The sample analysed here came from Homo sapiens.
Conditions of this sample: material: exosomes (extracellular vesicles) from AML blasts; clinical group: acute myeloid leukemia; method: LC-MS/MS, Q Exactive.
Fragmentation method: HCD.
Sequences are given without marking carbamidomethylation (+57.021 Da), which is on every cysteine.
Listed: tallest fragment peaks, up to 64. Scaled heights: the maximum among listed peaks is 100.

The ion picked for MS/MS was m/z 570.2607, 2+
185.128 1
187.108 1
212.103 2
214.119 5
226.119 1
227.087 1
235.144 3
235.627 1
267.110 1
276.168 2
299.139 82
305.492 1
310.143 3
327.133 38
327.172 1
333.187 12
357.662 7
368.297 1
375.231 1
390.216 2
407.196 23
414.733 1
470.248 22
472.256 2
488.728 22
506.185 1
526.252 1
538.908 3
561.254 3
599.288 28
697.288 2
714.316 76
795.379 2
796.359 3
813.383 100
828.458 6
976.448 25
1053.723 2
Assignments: 276.17: y2 +TR; 333.19: y3 +G; 470.25: y4 +H; 235.63: y4(2+); 599.29: y5 +E; 714.32: y6 +D; 357.66: y6(2+); 813.38: y7 +V; 407.20: y7(2+); 976.45: y8 +Y; 488.73: y8(2+); 327.13: b2 +YY; 697.29: y6-NH3; 795.38: y7-H2O; 796.36: y7-NH3; 299.14: a2; 561.25: parent-H2O(2+); 267.11: EH internal
Call: YYVDEHGTR
How sure: 99%
Also possible: none
PTMs: none
Mass error: +2.2 ppm
Intensity explained: 92%
From protein: Proteasome subunit beta type-8 (PSMB8, P28062)
Species: Homo sapiens
Observed mass: 1138.507 Da